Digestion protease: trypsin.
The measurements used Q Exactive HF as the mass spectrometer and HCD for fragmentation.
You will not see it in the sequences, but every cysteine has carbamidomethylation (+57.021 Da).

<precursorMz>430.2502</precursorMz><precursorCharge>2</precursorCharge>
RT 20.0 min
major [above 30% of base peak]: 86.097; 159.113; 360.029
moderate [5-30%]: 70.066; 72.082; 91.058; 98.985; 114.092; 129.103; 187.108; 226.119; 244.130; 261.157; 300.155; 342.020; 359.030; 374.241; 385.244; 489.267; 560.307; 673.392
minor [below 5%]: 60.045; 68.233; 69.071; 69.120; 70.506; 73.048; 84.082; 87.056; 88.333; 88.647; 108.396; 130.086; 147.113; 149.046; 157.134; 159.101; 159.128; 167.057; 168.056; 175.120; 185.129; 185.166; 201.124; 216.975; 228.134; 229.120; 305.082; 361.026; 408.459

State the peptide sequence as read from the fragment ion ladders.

In neutral form, the 2+ precursor at m/z 430.2502 has a mass of 858.486 Da.

y ions, from the C-terminus, starting at water plus a proton (19.018):
y1 147.113: +128.095 = K
y2 261.157: +114.044 = N
y3 374.241: +113.084 = L/I
y4 489.267: +115.026 = D
y5 560.307: +71.040 = A
y6 673.392: +113.085 = L/I
How far from the last y ion to MH+? 186.10 = a gap (could be S + V, in either order)

These singly charged ions give only part of the sequence: <gap 186.10>LADLNK. Read L as L or I.

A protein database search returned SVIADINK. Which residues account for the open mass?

186.10 Da is SV, whose residues add up to 186.100.
Total: 858.481 Da calculated, 858.486 Da from the precursor.

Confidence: 99%
Explained peaks:
60.045,a(1)
72.082,imm V
84.082,imm K-NH3
86.097,imm L/I
87.056,imm N
129.103,y(1)-H2O
130.086,y(1)-NH3
147.113,y(1)
157.134,int. IA-CO
159.113,a(2)
185.129,int. IA
187.108,b(2)
201.124,int. DI-CO
228.134,int. IN
229.120,int. DI
244.130,y(2)-NH3
261.157,y(2)
300.155,int. IAD
374.241,y(3)
489.267,y(4)
560.307,y(5)
673.392,y(6)